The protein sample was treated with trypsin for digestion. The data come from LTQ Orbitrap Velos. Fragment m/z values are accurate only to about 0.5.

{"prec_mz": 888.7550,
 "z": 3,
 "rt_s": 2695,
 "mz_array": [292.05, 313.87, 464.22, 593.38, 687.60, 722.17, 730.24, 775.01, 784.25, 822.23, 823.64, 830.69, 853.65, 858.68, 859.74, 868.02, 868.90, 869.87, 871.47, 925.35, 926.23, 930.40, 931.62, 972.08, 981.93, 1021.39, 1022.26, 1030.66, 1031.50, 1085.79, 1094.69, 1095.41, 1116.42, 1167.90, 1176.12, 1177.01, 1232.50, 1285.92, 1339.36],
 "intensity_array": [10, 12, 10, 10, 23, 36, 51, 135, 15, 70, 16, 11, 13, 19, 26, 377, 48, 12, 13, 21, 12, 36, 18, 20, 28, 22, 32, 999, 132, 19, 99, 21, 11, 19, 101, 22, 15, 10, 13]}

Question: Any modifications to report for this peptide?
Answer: Yes, the peptide has carbamidomethylation on C20.

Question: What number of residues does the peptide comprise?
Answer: 22 residues long.

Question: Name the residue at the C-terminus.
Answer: R, that is, arginine.

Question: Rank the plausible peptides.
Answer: SLIYKPLDGEWGTNPRDEEC[Carbamidomethyl]ER
Confidence in the match: almost certain, 99%

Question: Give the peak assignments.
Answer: 687.60 -> y17³⁺, 730.24 -> y18³⁺, 775.01 -> y12²⁺, 822.23 -> y20³⁺, 868.02 -> y14²⁺, 925.35 -> y15²⁺, 930.40 -> b8, 972.08 -> b17²⁺, 981.93 -> y16²⁺, 1021.39 -> y17-H2O²⁺, 1030.66 -> y17²⁺, 1094.69 -> y18²⁺, 1176.12 -> y19²⁺

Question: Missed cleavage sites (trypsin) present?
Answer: 1 missed: after R16.

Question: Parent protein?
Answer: PH-interacting protein (PHIP, Q8WWQ0), residues 1146 to 1167.

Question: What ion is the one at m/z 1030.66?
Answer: You are looking at y17²⁺ at m/z 1030.66, which corresponds to the last 17 residues (PLDGEWGTNPRDEECER), charge 2+.